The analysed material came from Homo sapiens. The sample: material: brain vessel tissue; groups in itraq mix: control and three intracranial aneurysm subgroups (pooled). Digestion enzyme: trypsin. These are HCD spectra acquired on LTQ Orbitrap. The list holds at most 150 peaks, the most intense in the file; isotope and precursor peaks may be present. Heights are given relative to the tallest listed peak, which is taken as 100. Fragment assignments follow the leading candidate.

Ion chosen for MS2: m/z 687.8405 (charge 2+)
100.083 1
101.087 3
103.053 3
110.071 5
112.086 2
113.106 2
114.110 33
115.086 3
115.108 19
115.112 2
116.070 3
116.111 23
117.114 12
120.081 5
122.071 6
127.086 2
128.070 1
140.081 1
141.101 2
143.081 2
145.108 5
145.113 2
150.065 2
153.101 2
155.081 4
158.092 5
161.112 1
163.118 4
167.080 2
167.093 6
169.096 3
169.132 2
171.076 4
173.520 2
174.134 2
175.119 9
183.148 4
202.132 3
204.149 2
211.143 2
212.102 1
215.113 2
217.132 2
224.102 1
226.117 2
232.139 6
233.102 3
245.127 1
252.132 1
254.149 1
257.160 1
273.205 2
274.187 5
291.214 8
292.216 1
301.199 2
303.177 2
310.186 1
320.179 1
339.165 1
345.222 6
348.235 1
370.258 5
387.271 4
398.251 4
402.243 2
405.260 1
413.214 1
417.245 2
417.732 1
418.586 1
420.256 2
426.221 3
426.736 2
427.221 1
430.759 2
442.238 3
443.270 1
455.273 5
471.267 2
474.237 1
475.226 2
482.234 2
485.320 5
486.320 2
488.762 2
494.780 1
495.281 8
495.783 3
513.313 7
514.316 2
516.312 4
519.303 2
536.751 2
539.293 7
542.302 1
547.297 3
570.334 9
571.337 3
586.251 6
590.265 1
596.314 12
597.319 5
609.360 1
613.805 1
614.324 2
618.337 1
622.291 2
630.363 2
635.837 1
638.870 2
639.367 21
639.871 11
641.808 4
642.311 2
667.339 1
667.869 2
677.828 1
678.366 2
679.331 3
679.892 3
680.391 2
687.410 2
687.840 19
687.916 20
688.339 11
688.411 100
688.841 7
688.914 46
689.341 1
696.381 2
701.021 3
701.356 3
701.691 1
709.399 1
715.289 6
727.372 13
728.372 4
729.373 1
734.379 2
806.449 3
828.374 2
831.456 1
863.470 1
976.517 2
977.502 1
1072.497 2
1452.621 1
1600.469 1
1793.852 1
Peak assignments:
* 175.119 = y1 +R
* 426.221 = y3 +H[Carbamidomethyl]G
* 586.251 = y4 +C[Carbamidomethyl]
* 715.289 = y5 +E
* 828.374 = y6 +I
* 1072.497 = y8 +PF
* 536.751 = y8++
* 232.139 = b1 +[iTRAQ4plex]-S
* 303.177 = b2 +A
* 547.297 = b4 +PF
* 158.092 = y1-NH3
* 215.113 = y2-NH3
* 204.149 = a1
* 519.303 = a4
* 679.331 = parent-NH3++
* 687.840 = parent++
* 110.071 = Imm-H
* 112.086 = Imm-R-NH3
* 120.081 = Imm-F
* 145.108 = cleaved tag
* 114.110 = reporter ion
* 115.108 = reporter ion
* 115.112 = reporter ion
* 116.111 = reporter ion
* 117.114 = reporter ion
* 427.221 = y3 M+1
* 688.339 = parent++ M+1
* 688.841 = parent++ M+2
* 689.341 = parent++ M+3
Putative IDs:
  [iTRAQ4plex]-SAPFIEC[Carbamidomethyl]H[Carbamidomethyl]GR, 75%
  anything else, 25%